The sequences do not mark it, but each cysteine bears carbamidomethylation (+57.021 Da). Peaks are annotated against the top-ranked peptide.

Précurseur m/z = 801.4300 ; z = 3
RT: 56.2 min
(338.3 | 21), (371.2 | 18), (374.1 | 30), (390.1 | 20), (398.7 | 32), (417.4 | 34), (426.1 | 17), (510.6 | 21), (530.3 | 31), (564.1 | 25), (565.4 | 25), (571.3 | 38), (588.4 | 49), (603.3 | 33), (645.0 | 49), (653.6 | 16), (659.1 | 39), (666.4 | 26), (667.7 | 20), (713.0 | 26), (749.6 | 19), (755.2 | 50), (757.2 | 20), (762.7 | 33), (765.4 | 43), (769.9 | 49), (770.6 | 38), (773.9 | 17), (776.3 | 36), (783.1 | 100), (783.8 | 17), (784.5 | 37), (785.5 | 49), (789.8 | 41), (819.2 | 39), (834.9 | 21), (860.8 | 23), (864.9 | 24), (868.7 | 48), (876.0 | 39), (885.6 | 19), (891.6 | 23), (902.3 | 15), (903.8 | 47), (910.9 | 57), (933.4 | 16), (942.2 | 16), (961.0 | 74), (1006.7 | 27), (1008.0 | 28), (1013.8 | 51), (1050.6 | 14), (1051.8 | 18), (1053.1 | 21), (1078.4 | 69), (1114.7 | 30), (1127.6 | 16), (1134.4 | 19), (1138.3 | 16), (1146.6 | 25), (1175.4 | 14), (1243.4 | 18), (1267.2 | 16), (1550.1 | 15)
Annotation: 390.1: y3 +NTR, 666.4: y5 +FE, 765.4: y6 +V, 371.2: b4, 571.3: b6 +EA, 762.7: b16^2+, 819.2: b17^2+ +L, 868.7: b18^2+ +V, 1114.7: b22^2+, 933.4: b19-18^2+
First choice: GEALEAAIAALKDGDVLVFENTR (prob. 0.99)
Mods: none
Explained intensity: 16%
Protein match: Phosphoglycerate kinase (pgk, A0A2T5IN96)
Organism: Trichococcus patagoniensis

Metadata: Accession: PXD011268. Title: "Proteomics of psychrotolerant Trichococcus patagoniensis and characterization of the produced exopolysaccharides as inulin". This sample is of Trichococcus patagoniensis origin. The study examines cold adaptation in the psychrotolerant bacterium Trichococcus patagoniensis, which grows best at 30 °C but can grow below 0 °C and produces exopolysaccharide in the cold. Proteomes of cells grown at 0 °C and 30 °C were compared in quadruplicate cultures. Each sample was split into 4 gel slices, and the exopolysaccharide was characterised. Cells lysed by French press; 40 µg protein run briefly on SDS gel, Coomassie stained, reduced and carbamidomethylated, cut into 4 slices, in-gel trypsin digestion; nanoLC–LTQ-Orbitrap XL MS/MS. Sample conditions: strain: DSM 18806T; material: cells; treatment: growth at 0 °C; extract: French press lysate, in-gel tryptic digest; fraction: gel slice b. Cleavage enzyme: trypsin. Fragmentation = CID. Fragment m/z values are accurate only to about 0.5.